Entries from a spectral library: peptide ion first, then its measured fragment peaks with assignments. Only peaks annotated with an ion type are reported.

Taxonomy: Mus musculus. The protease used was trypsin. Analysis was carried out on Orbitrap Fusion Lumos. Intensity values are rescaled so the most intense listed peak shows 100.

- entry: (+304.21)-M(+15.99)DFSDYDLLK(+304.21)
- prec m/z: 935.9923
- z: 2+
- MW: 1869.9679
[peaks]
120.081,9 "F immonium";305.214,48 "whole tag";451.320,100 "y_1";503.279,38 "b_2-CH4SO";
564.405,37 "y_2";567.277,11 "b_2";650.346,10 "b_3-CH4SO";677.490,39 "y_3";
852.407,27 "b_5-CH4SO";903.995,12 "prec-CH4SO++";916.406,11 "b_5";955.582,14 "y_5";
1070.602,10 "y_6";1130.500,40 "b_7-CH4SO";1194.491,15 "b_7";1243.585,19 "b_8-CH4SO";
1356.672,10 "b_9-CH4SO"
Estimated confidence: 99%

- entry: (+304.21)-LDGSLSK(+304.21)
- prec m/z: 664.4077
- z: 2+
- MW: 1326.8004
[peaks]
305.214,63 "whole tag";390.303,24 "a_1";418.298,57 "b_1";451.319,49 "y_1";
533.324,100 "b_2";538.351,55 "y_2";590.345,9 "b_3";649.384,9 "a_4";
651.435,24 "y_3";659.368,3 "b_4-H2O";677.378,41 "b_4";738.467,12 "y_4";
762.470,11 "a_5";772.453,7 "b_5-H2O";790.462,32 "b_5";795.488,96 "y_5";
859.485,7 "b_6-H2O";877.492,20 "b_6";892.510,8 "y_6-H2O";910.514,57 "y_6"
Estimated confidence: 99%